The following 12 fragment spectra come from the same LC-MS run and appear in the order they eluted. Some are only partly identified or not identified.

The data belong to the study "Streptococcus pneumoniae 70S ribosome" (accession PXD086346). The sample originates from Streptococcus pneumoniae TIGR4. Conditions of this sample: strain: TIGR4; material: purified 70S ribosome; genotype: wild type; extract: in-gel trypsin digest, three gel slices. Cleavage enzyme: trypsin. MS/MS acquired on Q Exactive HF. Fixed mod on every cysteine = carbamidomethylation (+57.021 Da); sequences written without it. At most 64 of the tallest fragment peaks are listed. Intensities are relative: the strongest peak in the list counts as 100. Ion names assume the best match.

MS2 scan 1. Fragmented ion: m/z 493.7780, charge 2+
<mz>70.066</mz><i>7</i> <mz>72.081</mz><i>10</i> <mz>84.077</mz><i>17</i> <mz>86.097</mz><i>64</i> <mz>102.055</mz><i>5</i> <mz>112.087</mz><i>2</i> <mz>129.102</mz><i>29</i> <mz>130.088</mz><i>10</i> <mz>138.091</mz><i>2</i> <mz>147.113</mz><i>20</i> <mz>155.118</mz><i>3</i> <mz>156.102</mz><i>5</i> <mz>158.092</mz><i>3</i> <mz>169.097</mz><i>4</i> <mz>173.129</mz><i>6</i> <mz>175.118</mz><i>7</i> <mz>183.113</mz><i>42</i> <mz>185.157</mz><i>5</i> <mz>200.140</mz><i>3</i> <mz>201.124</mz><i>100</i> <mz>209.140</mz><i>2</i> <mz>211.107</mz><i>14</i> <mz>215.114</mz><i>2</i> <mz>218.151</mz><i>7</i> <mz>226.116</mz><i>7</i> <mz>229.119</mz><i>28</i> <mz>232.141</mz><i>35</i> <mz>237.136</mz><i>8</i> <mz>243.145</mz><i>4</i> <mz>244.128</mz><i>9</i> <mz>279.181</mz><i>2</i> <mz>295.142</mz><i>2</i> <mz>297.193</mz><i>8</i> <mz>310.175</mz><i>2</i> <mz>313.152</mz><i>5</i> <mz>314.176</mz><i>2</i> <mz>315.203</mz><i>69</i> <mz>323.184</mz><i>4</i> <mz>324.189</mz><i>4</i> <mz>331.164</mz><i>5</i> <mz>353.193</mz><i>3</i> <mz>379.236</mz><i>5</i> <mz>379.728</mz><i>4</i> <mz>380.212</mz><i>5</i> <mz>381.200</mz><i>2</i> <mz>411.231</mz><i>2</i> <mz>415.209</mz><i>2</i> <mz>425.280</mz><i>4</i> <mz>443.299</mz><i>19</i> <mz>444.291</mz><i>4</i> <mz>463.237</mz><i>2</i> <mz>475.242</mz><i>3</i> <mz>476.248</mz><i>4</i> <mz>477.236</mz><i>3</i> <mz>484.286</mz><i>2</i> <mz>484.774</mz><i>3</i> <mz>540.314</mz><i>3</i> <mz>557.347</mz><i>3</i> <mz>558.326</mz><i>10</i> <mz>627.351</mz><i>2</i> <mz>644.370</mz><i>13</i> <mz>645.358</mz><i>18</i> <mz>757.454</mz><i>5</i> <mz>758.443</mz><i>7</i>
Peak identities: 70.066 = imm. P; 72.081 = imm. V; 86.097 = imm. L/I; 102.055 = a1; 129.102 = y1-H2O; 130.088 = y1-NH3; 147.113 = y1; 169.097 = internal PA; 200.140 = y2-H2O; 201.124 = a2; 211.107 = b2-H2O; 218.151 = y2; 229.119 = b2; 244.128 = internal N(deam)K; 297.193 = y3-H2O; 313.152 = internal SN(deam)K-H2O; 314.176 = y6-H2O++; 315.203 = y3; 323.184 = y6++; 324.189 = b3-H2O; 331.164 = internal SN(deam)K; 379.728 = y7++; 443.299 = y4; 484.774 = precursor-H2O++; 558.326 = y5; 627.351 = y6-H2O; 645.358 = y6; 758.443 = y7
Sequence: EVLSN(deam)KPAK
Conf.: 0.99
Calculated monoisotopic mass: 985.5444 Da
Cleavages seen: 7 of 8

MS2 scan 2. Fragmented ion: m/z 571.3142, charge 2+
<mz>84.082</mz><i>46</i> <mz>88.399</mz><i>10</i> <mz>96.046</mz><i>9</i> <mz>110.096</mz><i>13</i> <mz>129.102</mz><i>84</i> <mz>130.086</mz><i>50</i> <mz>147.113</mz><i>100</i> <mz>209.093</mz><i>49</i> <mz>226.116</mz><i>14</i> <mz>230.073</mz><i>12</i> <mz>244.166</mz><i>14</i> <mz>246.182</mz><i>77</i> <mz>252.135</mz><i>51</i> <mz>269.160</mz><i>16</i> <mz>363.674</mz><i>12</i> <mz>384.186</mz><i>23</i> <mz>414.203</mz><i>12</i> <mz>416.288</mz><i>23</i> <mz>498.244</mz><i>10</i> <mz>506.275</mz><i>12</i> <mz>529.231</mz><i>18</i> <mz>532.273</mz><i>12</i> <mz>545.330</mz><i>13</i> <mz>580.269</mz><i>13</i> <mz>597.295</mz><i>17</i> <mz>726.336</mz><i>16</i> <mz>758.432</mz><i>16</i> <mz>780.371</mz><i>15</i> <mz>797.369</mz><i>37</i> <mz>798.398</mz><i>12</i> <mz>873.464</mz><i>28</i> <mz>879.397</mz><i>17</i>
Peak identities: 84.082 = imm. K-NH3; 129.102 = y1-H2O; 130.086 = y1-NH3; 147.113 = y1; 246.182 = y2; 252.135 = b2-NH3; 269.160 = b2; 363.674 = b6++; 384.186 = b3; 416.288 = y4; 545.330 = y5; 580.269 = b5-NH3; 597.295 = b5; 726.336 = b6; 758.432 = y7; 797.369 = b7; 873.464 = y8
Sequence: (+26)-NKDNVEAVVK
Conf.: 0.90
Calculated monoisotopic mass: 1140.6139 Da
Cleavages seen: 7 of 9

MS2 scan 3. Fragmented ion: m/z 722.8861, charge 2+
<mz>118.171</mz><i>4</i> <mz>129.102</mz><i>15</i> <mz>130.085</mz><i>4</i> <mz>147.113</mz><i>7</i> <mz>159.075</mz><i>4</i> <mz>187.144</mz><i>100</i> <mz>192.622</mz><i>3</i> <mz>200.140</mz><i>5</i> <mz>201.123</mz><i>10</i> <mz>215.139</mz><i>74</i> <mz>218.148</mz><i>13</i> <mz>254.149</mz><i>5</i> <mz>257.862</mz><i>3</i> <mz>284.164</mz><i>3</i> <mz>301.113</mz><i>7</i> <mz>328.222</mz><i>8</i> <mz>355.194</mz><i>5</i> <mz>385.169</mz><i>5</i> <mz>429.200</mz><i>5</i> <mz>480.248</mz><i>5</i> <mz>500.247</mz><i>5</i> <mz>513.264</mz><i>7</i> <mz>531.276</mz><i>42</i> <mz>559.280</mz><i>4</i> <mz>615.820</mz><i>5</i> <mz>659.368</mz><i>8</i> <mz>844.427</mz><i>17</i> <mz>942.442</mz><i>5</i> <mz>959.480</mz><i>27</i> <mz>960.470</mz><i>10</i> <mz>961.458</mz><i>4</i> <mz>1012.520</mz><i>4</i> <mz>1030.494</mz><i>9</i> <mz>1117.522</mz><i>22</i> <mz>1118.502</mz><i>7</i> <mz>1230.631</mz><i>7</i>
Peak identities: 129.102 = y1-H2O; 130.085 = y1-NH3; 147.113 = y1; 159.075 = internal SA; 187.144 = a2; 200.140 = y2-H2O; 201.123 = y2-NH3; 215.139 = b2; 218.148 = y2; 301.113 = internal N(deam)GQ; 328.222 = b3; 385.169 = internal PSEA; 480.248 = y9++; 513.264 = y5-H2O; 531.276 = y5; 559.280 = y11++; 615.820 = y12++; 659.368 = y6; 942.442 = y9-NH3; 959.480 = y9; 1230.631 = y12
Sequence: TLLSAN(deam)GQKPSEAK
Conf.: 0.75
Other candidates: TLLSANGQ(deam)KPSEAK - 0.10
Localization is not certain.

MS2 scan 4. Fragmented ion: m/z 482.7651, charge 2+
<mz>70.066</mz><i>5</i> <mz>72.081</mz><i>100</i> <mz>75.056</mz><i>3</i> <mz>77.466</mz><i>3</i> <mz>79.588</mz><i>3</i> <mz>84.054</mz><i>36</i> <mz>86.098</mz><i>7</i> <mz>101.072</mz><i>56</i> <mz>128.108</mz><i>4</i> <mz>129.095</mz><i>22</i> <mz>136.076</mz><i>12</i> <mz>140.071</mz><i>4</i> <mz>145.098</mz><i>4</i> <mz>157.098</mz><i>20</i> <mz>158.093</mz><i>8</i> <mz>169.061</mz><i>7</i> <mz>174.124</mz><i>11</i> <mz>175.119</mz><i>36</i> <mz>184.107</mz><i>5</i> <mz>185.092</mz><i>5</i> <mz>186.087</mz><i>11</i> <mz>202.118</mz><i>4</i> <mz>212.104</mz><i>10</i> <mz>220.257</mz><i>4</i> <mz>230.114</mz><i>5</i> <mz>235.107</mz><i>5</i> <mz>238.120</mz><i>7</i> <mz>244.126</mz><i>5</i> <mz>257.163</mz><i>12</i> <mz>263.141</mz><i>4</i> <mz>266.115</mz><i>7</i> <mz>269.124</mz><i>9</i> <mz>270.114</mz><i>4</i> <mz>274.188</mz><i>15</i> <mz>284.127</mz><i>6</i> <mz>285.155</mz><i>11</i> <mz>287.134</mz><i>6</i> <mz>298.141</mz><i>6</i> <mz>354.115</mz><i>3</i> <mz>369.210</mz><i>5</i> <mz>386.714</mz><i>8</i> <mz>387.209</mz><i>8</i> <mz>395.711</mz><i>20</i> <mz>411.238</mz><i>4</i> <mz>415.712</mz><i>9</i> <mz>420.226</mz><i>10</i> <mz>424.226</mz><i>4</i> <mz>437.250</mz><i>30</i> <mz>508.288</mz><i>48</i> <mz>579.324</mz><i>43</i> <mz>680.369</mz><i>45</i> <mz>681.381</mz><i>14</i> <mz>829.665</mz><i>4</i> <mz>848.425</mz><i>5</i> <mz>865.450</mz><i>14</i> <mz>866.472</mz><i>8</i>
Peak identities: 72.081 = imm. V; 101.072 = imm. Q; 136.076 = imm. Y; 157.098 = b2; 158.093 = y1-NH3; 175.119 = y1; 186.087 = internal GQ; 202.118 = internal QT-CO; 212.104 = internal QT-H2O; 230.114 = internal QT; 235.107 = internal AY; 257.163 = a3; 263.141 = internal YV; 269.124 = internal GQT-H2O; 274.188 = y2; 285.155 = b3; 287.134 = internal GQT; 395.711 = y7-H2O++; 420.226 = y3-NH3; 424.226 = y8-H2O++; 437.250 = y3; 508.288 = y4; 579.324 = y5; 680.369 = y6; 848.425 = y8-NH3; 865.450 = y8
Sequence: VGQTAAYVR
Conf.: 0.99
Calculated monoisotopic mass: 963.5138 Da
Cleavages seen: 8 of 8

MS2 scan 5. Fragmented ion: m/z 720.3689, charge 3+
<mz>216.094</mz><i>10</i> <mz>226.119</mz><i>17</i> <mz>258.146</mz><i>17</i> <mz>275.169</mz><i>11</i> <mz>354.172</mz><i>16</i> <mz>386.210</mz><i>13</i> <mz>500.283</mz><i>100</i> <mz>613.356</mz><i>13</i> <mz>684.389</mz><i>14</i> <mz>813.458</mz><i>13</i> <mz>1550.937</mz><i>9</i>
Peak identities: 226.119 = internal PQ; 258.146 = y2-NH3; 275.169 = y2; 386.210 = y3-NH3; 500.283 = y4; 613.356 = y5; 813.458 = y7
Sequence: ETEKVTIAEESQEALPQQK isolated at M+1
Conf.: 0.60

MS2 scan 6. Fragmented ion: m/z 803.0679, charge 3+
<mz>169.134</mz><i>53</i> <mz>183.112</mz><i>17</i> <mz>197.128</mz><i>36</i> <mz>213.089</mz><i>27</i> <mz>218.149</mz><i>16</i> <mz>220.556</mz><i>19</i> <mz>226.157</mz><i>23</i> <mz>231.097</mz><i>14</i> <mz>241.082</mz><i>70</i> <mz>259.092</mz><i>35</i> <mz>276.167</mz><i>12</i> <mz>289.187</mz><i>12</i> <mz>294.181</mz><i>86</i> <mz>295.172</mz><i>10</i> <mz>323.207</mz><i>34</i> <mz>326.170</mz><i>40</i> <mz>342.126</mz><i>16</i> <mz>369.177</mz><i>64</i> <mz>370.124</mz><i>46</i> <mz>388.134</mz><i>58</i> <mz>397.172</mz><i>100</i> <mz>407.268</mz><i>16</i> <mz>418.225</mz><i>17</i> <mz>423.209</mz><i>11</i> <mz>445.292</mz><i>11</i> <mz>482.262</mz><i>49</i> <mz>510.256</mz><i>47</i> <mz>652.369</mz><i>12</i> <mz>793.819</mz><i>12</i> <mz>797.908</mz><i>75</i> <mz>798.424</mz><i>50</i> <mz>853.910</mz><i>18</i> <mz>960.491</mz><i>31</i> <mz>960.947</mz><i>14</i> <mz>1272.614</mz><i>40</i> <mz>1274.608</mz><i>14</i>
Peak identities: 218.149 = y2; 231.097 = a2; 241.082 = b2-H2O; 259.092 = b2; 289.187 = y3; 323.207 = internal PPK; 326.170 = internal EVP; 370.124 = b3-H2O; 388.134 = b3; 418.225 = y4; 797.908 = y14++; 853.910 = y15-NH3++; 960.491 = y17++; 1272.614 = y11
Sequence: EEEVPVEPPKPQESWVQEAAK isolated at M+1
Conf.: 0.90
Calculated monoisotopic mass: 2405.1751 Da
Cleavages seen: 8 of 20

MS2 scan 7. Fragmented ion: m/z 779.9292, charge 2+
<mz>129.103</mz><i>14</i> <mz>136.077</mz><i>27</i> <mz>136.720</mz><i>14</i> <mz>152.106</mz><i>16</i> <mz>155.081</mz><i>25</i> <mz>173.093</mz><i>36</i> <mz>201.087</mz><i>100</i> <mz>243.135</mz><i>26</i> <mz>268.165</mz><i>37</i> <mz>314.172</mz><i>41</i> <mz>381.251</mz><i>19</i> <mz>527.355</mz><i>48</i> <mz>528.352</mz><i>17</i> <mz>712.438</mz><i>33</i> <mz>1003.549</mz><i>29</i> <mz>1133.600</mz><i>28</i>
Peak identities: 129.103 = y1-H2O; 136.077 = imm. Y; 173.093 = a2; 201.087 = b2; 243.135 = internal LE; 268.165 = internal PVA; 314.172 = b3; 381.251 = internal PVAL; 527.355 = y5; 712.438 = y7; 1003.549 = y9
Sequence: EAILEYQANPVALK
Conf.: 0.85
Calculated monoisotopic mass: 1557.8403 Da
Cleavages seen: 5 of 13

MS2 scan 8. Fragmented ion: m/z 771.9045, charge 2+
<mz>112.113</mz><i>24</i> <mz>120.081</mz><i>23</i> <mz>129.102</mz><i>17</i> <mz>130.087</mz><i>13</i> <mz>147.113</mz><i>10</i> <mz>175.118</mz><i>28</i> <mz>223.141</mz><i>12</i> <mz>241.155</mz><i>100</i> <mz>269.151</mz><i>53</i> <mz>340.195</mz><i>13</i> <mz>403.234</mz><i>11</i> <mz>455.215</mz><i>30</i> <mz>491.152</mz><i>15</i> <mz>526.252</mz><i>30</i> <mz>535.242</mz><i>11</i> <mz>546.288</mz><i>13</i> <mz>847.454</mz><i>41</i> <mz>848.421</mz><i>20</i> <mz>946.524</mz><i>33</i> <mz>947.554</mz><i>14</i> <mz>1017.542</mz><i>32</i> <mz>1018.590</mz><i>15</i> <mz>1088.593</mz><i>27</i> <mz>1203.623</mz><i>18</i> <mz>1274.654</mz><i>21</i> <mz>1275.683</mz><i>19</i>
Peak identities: 175.118 = y1; 241.155 = a2; 269.151 = b2; 455.215 = b4; 526.252 = b5; 546.288 = y4; 847.454 = y7; 946.524 = y8; 1088.593 = y10; 1203.623 = y11; 1274.654 = y12
Sequence: (+26)-ELADAAVSTIEIER
Conf.: 0.90
Calculated monoisotopic mass: 1541.7937 Da
Cleavages seen: 8 of 13

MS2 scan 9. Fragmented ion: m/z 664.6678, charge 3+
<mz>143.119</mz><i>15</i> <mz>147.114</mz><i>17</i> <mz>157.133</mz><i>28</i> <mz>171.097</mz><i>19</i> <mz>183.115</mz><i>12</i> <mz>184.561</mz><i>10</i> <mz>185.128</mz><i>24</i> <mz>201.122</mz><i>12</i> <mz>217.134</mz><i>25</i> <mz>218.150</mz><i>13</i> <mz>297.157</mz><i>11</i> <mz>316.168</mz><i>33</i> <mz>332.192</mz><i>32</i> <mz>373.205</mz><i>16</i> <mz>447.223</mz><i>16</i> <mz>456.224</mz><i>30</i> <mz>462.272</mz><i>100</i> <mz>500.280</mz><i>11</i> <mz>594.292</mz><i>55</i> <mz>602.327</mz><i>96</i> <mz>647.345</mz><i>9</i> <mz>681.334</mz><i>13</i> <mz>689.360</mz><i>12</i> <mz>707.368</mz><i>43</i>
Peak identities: 147.114 = y1; 157.133 = a2; 185.128 = b2; 332.192 = y3; 447.223 = y4; 594.292 = y5; 689.360 = y6-H2O; 707.368 = y6
Sequence: AIIGLNDTSN(deam)GDIIFDGQK
Conf.: 0.75
Other candidates: AIIGLN(deam)DTSNGDIIFDGQK - 0.15

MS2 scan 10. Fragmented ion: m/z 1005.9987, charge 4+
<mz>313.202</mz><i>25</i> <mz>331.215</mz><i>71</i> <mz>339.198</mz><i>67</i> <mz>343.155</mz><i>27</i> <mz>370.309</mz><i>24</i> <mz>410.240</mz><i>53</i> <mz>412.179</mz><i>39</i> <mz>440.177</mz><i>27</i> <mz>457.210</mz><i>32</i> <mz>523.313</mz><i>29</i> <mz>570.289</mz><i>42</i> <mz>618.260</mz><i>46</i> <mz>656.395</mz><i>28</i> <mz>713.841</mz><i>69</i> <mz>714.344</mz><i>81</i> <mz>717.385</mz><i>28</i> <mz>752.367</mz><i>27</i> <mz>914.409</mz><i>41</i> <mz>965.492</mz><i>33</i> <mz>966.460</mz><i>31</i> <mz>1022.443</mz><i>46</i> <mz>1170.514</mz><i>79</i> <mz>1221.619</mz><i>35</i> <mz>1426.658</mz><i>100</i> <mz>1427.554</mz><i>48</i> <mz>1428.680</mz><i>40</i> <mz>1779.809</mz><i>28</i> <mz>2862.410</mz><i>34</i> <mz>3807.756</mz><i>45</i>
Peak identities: 331.215 = y2; 339.198 = internal LPQ; 343.155 = b3; 440.177 = b4-NH3; 457.210 = b4; 570.289 = b5; 713.841 = y12++; 714.344 = y12++ isotope; 1022.443 = y17++; 1170.514 = y20++; 1426.658 = y12
Sequence: DLNNLSLPQLALLAGM(ox)PQAPNQYDPYSHPEAAQDRR isolated at M+1
Conf.: 0.60

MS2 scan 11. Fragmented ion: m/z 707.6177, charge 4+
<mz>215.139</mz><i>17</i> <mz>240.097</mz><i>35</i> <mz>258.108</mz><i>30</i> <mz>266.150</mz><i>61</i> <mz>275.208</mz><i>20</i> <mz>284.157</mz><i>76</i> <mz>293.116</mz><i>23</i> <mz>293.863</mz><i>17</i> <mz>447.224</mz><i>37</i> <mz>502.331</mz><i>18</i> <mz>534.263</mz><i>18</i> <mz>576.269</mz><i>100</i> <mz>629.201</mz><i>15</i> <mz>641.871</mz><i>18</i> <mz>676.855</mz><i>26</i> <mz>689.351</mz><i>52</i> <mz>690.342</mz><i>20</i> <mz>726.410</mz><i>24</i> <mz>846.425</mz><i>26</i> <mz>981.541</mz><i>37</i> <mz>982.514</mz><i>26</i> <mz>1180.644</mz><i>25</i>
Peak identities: 215.139 = internal TL; 240.097 = internal EQ-H2O; 258.108 = internal EQ; 266.150 = b2-H2O; 275.208 = y2; 284.157 = b2; 293.116 = internal YE; 447.224 = b3; 502.331 = y4; 576.269 = b4; 676.855 = y12++; 689.351 = b5; 726.410 = y13++; 846.425 = y15-NH3++; 981.541 = y8; 1180.644 = y10
Sequence: (ac)-LQYEISTLEQEVATAQHQVDNLKK
Conf.: 0.40

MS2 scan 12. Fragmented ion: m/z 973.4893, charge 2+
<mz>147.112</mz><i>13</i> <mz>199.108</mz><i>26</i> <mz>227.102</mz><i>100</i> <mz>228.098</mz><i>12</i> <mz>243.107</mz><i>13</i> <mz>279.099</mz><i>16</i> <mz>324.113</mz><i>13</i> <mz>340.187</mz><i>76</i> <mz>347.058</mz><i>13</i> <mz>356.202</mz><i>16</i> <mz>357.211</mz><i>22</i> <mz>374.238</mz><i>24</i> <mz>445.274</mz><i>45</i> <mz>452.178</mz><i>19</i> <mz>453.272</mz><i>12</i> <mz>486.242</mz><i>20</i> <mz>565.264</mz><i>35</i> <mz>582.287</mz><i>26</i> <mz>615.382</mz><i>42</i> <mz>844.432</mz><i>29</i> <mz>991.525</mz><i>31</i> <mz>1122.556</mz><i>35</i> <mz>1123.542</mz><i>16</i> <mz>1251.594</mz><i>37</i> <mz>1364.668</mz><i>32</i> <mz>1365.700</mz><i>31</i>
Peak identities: 147.112 = y1; 199.108 = internal PE-CO; 227.102 = internal PE; 243.107 = b3; 340.187 = internal PEL; 357.211 = y3-NH3; 374.238 = y3; 445.274 = y4; 452.178 = b5-NH3; 565.264 = b6-NH3; 582.287 = b6; 615.382 = y6; 991.525 = y9; 1122.556 = y10; 1251.594 = y11; 1364.668 = y12
Sequence: GANPELIEMFNN(deam)GLANLK
Conf.: 0.95
Calculated monoisotopic mass: 1944.9615 Da
Cleavages seen: 9 of 17